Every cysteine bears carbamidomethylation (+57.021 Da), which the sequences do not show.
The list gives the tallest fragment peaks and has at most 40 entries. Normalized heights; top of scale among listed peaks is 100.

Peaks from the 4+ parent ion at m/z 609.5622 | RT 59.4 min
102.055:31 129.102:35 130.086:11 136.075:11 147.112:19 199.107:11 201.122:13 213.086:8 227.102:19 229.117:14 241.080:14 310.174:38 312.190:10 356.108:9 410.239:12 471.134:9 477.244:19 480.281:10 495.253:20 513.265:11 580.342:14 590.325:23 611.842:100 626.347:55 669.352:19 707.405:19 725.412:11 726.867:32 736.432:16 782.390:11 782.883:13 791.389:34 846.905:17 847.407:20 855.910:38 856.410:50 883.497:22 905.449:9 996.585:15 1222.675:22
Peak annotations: y1 = 147.112 | y2 = 310.174 | y4 = 480.281 | y6 = 736.432 | y7 = 883.497 | y8 = 996.585 | y10 = 1222.675 | y10(2+) = 611.842 | y11(2+) = 669.352 | y12(2+) = 726.867 | y13(2+) = 791.389 | y14(2+) = 855.910 | y15(2+) = 905.449 | b5 = 513.265 | b6 = 626.347 | b7 = 725.412 | y1-18 = 129.102 | y1-17 = 130.086 | y13-18(2+) = 782.390 | y13-17(2+) = 782.883 | y14-18(2+) = 846.905 | b5-18 = 495.253 | b7-18 = 707.405 | a1 = 102.055 | int(PT) = 199.107 | int(VE-28) = 201.122 | int(DP) = 213.086 | int(PE) = 227.102 | int(VE) = 229.117 | int(PTI) = 312.190 | Imm-Y = 136.075 | y14-18(2+) M+1 = 847.407 | y14(2+) M+1 = 856.410
Likeliest peptide: EGKPTIVEEDDPELFKQAVYK
Chance of being right: 99%
Could also be: none in contention
Chemical formula: C110H171N25O37 | Precursor error: -2.9 ppm | Matched intensity: 88% | Bonds covered: 13 of 20 | Protein's organism: Homo sapiens | Observed mass: 2434.220 Da

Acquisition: This one is from Homo sapiens. Experimental condition: extract: whole proteome; method: triplex SILAC (light/medium/heavy), basic reversed-phase fractionation, Q Exactive; silac mix: light lenalidomide 1 uM, medium lenalidomide 10 uM, heavy DMSO; fraction: 18. Proteins were subjected to digestion with trypsin. Method used for fragmentation: HCD.